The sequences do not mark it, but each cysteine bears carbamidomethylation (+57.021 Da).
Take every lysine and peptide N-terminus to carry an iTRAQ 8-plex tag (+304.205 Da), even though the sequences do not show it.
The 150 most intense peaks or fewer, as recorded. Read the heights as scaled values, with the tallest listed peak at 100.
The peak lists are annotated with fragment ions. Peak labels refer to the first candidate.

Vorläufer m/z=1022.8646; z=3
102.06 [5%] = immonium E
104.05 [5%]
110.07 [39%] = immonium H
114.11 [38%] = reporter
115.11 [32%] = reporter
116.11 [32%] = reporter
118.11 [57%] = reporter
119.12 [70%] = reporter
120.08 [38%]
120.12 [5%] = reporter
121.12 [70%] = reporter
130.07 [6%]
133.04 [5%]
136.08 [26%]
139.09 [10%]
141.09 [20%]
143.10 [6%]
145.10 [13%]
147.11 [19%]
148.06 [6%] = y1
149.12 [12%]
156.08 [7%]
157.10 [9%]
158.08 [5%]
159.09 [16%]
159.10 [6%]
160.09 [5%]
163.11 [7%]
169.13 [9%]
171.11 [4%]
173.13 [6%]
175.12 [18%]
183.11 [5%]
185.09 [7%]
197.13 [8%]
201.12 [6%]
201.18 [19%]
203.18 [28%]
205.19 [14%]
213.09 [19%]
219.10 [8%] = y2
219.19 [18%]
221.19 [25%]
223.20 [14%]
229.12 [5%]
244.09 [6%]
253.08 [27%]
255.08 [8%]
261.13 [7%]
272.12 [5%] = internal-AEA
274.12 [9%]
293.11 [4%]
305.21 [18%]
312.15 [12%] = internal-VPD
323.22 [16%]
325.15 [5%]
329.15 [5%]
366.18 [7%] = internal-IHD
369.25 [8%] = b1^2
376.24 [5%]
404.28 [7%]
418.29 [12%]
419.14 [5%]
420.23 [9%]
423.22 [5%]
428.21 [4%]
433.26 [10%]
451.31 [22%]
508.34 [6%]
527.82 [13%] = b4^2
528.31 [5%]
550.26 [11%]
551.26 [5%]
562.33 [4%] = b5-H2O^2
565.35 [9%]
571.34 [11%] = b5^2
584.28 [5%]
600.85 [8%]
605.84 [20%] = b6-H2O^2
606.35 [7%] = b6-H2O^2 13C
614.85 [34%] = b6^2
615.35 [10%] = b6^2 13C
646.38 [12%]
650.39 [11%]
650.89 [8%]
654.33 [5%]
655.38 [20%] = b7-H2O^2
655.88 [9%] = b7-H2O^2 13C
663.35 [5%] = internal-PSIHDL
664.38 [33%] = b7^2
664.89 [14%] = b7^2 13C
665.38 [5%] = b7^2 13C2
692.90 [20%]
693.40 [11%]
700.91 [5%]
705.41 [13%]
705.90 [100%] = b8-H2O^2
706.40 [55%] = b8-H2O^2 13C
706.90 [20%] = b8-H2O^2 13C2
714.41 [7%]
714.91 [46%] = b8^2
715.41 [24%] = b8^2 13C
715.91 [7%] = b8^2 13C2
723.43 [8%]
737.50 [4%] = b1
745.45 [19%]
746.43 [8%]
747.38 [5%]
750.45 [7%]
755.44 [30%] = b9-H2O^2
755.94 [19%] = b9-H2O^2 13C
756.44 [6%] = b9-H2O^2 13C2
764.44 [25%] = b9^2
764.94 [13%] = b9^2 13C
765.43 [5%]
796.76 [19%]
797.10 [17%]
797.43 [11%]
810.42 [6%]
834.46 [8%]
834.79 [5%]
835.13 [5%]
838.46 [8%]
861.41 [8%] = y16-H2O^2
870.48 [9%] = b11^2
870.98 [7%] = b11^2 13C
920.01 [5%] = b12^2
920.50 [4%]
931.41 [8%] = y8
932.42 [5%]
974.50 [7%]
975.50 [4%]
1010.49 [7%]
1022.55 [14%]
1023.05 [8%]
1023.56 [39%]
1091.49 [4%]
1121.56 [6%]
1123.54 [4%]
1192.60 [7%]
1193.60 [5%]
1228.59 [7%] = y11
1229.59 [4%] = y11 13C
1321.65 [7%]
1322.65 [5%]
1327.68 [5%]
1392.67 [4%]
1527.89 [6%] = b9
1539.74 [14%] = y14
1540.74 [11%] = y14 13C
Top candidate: KSTESSVTVPDVPSIHDLFAEAE
Probability: 0.99
Chemical formula: C121[13C]14H216N32[15N]2O46
Error: -9.7 ppm
Bonds covered: 12 of 22
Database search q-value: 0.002
Observed mass: 3065.572 Da
Termini: one end was not made by the enzyme
Order taken from the database: S2-E4, P10-D11, P13-I15, H16-E21

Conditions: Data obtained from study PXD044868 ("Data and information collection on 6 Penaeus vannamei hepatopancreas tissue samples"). organism=Penaeus vannamei. Experimental condition: material: hepatopancreas; treatment: white spot syndrome virus infection; time: 12 h post infection. Enzyme: trypsin. The measurements were made on Q Exactive HF.